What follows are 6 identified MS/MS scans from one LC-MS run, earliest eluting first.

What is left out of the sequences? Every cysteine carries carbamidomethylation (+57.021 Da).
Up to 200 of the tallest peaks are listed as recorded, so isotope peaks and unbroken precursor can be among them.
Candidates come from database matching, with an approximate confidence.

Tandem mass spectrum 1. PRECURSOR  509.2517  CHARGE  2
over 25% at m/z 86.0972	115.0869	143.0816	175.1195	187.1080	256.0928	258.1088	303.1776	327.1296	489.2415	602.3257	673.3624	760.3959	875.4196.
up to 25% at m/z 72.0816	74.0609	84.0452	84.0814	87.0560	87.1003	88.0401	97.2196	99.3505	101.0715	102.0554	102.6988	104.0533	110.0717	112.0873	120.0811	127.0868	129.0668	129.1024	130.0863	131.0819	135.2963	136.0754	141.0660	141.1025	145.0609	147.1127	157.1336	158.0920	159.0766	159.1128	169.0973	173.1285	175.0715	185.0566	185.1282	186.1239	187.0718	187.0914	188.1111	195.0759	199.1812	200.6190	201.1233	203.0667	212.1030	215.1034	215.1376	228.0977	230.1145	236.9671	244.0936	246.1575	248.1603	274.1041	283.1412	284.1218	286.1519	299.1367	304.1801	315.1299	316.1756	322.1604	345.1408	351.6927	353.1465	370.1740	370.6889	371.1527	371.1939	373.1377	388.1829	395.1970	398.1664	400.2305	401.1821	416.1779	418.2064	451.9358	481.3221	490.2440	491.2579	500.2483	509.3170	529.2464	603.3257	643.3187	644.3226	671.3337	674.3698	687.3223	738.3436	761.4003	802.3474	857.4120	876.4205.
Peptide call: AADSAIADGAR 0.99
Modified residues: none
Monoisotopic mass: 1016.4887 Da
Precursor mass error: +0.2 ppm
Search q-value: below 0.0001
Protein match: Lipoprotein (MXAN_4900, Q1D2R6)
Location: 281-291
Assignments:
ion	m/z
immonium L/I	86.0972
immonium L/I M+1	87.1003
immonium D	88.0401
internal GA-28	101.0715
immonium R-17	112.0873
a2	115.0869
internal GA	129.0668
internal SA-28	131.0819
internal SA-18	141.0660
b2	143.0816
internal AI-28	157.1336
y1-17	158.0920
internal SA	159.0766
internal DS-28	175.0715
y1	175.1195
internal DS-18	185.0566
internal AI	185.1282
internal AD	187.0718
internal DS	203.0667
a3	230.1145
internal ADG	244.0936
y2	246.1575
internal ADS-18	256.0928
b3	258.1088
internal ADS	274.1041
y3-17	286.1519
y3	303.1776
y3 M+1	304.1801
internal ADGA	315.1299
b4-18	327.1296
b4	345.1408
internal AIAD	371.1939
a5	388.1829
b5-18	398.1664
y4-17	401.1821
b5	416.1779
y4	418.2064
y5	489.2415
y5 M+1	490.2440
p-18^2+	500.2483
y6	602.3257
y6 M+1	603.3257
y7	673.3624
y7 M+1	674.3698
y8	760.3959
y8 M+1	761.4003
y9-18	857.4120
y9	875.4196
y9 M+1	876.4205

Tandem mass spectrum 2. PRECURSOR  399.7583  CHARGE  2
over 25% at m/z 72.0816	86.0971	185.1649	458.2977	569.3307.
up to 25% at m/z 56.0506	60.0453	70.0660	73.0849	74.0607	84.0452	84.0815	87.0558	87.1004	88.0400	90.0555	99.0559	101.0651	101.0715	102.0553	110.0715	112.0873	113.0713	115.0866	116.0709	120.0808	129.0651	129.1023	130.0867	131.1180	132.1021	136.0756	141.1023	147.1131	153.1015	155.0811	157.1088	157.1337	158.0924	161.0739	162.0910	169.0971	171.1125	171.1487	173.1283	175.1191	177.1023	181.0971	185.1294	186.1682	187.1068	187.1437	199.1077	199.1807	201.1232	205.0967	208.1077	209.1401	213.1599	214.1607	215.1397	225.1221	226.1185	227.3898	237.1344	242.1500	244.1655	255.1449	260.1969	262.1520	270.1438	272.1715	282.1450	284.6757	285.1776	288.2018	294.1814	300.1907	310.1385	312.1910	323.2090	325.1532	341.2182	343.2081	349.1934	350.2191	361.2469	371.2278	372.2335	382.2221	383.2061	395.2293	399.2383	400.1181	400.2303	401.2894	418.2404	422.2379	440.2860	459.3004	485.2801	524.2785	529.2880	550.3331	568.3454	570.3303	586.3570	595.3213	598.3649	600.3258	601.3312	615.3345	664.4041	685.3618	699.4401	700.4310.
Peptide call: VLQPTLK 0.99
Modified residues: none
Monoisotopic mass: 797.5011 Da
Precursor mass error: +1.2 ppm
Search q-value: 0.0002
Protein match: Elongation factor P (efp, Q1D0B7)
Location: 52-58
Assignments:
ion	m/z
immonium P	70.0660
immonium V	72.0816
immonium V M+1	73.0849
immonium T	74.0607
immonium Q-17	84.0452
immonium K-17	84.0815
immonium L/I	86.0971
immonium L/I M+1	87.1004
immonium Q	101.0715
y1-18	129.1023
y1-17	130.0867
y1	147.1131
internal PT-28	171.1125
internal PT-18	181.0971
a2	185.1649
a2 M+1	186.1682
internal TL-28	187.1437
internal PT	199.1077
b2	213.1599
b2 M+1	214.1607
internal TL	215.1397
internal QP	226.1185
internal LQ	242.1500
y2	260.1969
y5-18^2+	284.6757
y5-18^2+ M+1	285.1776
internal PTL-18	294.1814
internal PTL	312.1910
b3-18	323.2090
b3	341.2182
y3	361.2469
y4-18	440.2860
y4	458.2977
y4 M+1	459.3004
y5-18	568.3454
y5-17	569.3307
y5-17 M+1	570.3303
y5	586.3570
y6	699.4401

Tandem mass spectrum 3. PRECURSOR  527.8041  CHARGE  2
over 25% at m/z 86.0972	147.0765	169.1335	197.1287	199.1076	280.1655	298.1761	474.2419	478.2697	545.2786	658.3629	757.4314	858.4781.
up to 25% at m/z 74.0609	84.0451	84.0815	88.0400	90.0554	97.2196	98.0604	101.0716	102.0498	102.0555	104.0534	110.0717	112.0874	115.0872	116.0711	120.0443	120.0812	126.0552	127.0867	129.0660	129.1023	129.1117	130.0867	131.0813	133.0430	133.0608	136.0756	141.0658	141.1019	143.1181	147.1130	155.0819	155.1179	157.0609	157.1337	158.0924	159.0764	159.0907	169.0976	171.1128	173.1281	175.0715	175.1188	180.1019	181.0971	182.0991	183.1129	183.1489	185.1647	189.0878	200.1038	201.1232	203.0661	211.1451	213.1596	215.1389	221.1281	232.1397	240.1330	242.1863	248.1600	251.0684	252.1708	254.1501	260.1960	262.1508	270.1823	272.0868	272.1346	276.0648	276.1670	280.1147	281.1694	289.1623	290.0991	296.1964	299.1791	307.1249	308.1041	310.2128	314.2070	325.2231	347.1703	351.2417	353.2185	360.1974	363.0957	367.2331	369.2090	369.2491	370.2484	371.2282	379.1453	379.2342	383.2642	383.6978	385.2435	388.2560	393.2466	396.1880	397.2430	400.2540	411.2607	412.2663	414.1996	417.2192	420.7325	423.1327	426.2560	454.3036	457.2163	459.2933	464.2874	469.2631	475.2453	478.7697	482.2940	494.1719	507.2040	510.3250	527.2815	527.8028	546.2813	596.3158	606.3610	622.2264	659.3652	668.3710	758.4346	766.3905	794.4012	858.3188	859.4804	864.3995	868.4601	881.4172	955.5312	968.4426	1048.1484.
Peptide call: VPTVLAGGAGGR 0.99
Modified residues: none
Monoisotopic mass: 1053.5931 Da
Precursor mass error: +0.5 ppm
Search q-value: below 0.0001
Protein match: Tat (Twin-arginine translocation) pathway signal sequence domain protein (MXAN_5487, Q1D143)
Location: 403-414
Assignments:
ion	m/z
immonium T	74.0609
immonium L/I	86.0972
internal AG-28	101.0716
immonium R-17	112.0874
internal AG	129.0660
immonium R	129.1117
y1-17	158.0924
a2	169.1335
internal PT-28	171.1128
internal TV-28	173.1281
y1	175.1188
internal PT-18	181.0971
internal PT-18 M+1	182.0991
internal TV-18	183.1129
internal VL-28	185.1647
b2	197.1287
internal PT	199.1076
internal TV	201.1232
internal VL	213.1596
y2	232.1397
a3	270.1823
y3-17	272.1346
b3-18	280.1655
b3-18 M+1	281.1694
y3	289.1623
internal TVL-18	296.1964
b3	298.1761
b3 M+1	299.1791
internal TVL	314.2070
y4	360.1974
a4	369.2491
b4-18	379.2342
internal TVLA	385.2435
b4	397.2430
internal PTVL	411.2607
internal PTVL M+1	412.2663
y5	417.2192
y6-17	457.2163
y11-18^2+	469.2631
y6	474.2419
y6 M+1	475.2453
y11^2+	478.2697
y11^2+ M+1	478.7697
internal PTVLA	482.2940
b5	510.3250
p^2+	527.8028
y7	545.2786
y7 M+1	546.2813
y8	658.3629
y8 M+1	659.3652
y9	757.4314
y9 M+1	758.4346
y10	858.4781
y10 M+1	859.4804
y11	955.5312

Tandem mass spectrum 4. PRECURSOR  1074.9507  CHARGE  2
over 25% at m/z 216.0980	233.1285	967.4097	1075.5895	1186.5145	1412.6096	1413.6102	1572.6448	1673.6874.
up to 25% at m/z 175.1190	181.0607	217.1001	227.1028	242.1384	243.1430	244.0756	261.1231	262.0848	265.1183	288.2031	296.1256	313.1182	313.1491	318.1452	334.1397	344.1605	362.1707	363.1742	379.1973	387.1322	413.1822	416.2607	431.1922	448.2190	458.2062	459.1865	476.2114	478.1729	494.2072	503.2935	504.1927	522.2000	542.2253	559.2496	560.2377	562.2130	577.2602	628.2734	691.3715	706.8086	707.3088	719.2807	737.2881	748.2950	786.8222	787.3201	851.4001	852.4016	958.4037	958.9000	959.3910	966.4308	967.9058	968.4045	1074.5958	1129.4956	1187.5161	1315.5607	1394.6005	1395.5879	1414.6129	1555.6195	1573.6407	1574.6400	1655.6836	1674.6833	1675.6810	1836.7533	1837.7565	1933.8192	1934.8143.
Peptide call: TNPYTCPEGYDCSTSQIR 0.99
Modified residues: only the fixed ones
Monoisotopic mass: 2147.8888 Da
Precursor mass error: -0.9 ppm
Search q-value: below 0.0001
Protein match: Outer membrane protein beta-barrel domain-containing protein (MXAN_5491, Q1D139)
Location: 108-125
Assignments:
ion	m/z
y1	175.1190
b2	216.0980
b2 M+1	217.1001
internal PE	227.1028
internal PY-28	233.1285
internal TC-18	244.0756
internal PY	261.1231
internal TC	262.0848
internal YT	265.1183
y2	288.2031
b3-17	296.1256
b3	313.1491
internal PYT-18	344.1605
internal PYT	362.1707
internal PYT M+1	363.1742
internal CPE	387.1322
y3	416.2607
a4	448.2190
b4-18	458.2062
b4-17	459.1865
b4	476.2114
y4	503.2935
internal PYTC	522.2000
b5-18	559.2496
b5-17	560.2377
internal PEGYD	562.2130
b5	577.2602
y6	691.3715
y12^2+	706.8086
y12^2+ M+1	707.3088
b6-18	719.2807
b6	737.2881
internal PYTCPE	748.2950
y13^2+	786.8222
y13^2+ M+1	787.3201
y7	851.4001
y7 M+1	852.4016
y16-18^2+	958.4037
y16-18^2+ M+1	958.9000
y8	966.4308
y16^2+	967.4097
y16^2+ M+1	967.9058
y16^2+ M+2	968.4045
y9	1129.4956
y10	1186.5145
y10 M+1	1187.5161
y11	1315.5607
y12-18	1394.6005
y12	1412.6096
y12 M+1	1413.6102
y12 M+2	1414.6129
y13-17	1555.6195
y13	1572.6448
y13 M+1	1573.6407
y13 M+2	1574.6400
y14-18	1655.6836
y14	1673.6874
y14 M+1	1674.6833
y14 M+2	1675.6810
y15	1836.7533
y15 M+1	1837.7565
y16	1933.8192
y16 M+1	1934.8143

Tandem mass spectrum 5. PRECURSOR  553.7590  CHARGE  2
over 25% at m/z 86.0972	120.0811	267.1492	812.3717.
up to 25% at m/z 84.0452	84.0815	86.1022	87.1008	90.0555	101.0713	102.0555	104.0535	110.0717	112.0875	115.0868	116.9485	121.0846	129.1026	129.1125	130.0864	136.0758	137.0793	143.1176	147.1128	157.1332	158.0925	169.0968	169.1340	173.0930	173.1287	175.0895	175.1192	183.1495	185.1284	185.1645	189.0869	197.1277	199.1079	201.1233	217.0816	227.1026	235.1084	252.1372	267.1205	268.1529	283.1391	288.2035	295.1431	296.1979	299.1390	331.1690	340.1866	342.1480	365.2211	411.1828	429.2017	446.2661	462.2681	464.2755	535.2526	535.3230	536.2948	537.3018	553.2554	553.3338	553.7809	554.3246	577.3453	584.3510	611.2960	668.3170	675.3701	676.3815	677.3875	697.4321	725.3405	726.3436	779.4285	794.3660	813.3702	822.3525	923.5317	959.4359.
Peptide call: FFSGGGTFMR 0.99
Modified residues: none
Monoisotopic mass: 1105.5015 Da
Precursor mass error: +1.8 ppm
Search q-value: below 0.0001
Protein match: Outer membrane protein, OMP85 family (MXAN_6464, Q1CYD6)
Location: 536-545
Assignments:
ion	m/z
immonium M	104.0535
immonium R-17	112.0875
immonium F	120.0811
immonium F M+1	121.0846
immonium R	129.1125
y1-17	158.0925
y1	175.1192
internal FS	235.1084
a2	267.1492
a2 M+1	268.1529
b2	295.1431
y5	611.2960
y6	668.3170
y7	725.3405
y7 M+1	726.3436
y8-18	794.3660
y8	812.3717
y8 M+1	813.3702
y9	959.4359

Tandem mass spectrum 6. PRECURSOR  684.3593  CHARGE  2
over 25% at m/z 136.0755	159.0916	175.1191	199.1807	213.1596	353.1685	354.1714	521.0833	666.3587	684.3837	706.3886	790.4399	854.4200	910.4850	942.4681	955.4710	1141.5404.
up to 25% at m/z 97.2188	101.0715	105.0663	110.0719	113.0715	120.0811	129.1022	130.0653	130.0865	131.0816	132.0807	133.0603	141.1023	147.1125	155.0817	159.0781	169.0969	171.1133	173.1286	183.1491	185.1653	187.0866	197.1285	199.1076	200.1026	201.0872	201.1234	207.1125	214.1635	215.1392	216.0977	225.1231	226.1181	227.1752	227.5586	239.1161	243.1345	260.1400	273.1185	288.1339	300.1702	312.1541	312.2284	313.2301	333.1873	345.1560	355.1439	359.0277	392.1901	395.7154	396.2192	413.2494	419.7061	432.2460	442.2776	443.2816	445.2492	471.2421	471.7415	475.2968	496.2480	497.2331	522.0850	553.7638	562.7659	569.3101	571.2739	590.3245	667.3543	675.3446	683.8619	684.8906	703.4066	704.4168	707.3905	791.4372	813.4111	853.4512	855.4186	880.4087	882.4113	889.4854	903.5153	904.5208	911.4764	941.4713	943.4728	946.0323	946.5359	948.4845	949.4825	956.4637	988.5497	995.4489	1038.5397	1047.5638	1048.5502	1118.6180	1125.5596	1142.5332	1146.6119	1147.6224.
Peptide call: ILWTGMPHGLDK 0.99
Modified residues: none
Monoisotopic mass: 1366.7067 Da
Precursor mass error: -2.0 ppm
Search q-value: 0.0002
Protein match: Lipoprotein (MXAN_2710, Q1D8U6)
Location: 390-401
Assignments:
ion	m/z
immonium H	110.0719
y1-18	129.1022
y1-17	130.0865
y1	147.1125
immonium W	159.0916
a2	199.1807
b2	227.1752
internal WTG	345.1560
b3	413.2494
y4	432.2460
y10-17^2+	562.7659
y5	569.3101
y10^2+	571.2739
y6	666.3587
p-18^2+	675.3446
y8	854.4200
y8 M+1	855.4186
y9	955.4710
y10	1141.5404

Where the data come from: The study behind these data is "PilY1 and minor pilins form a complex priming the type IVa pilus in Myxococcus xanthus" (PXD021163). Source organism: Myxococcus xanthus DK 1622. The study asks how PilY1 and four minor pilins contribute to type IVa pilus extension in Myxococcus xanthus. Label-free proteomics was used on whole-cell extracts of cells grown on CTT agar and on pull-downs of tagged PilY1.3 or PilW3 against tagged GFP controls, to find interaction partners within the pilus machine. The sample: strain: DK1622 derivative. Digestion enzyme: trypsin. Source instrument: Q Exactive.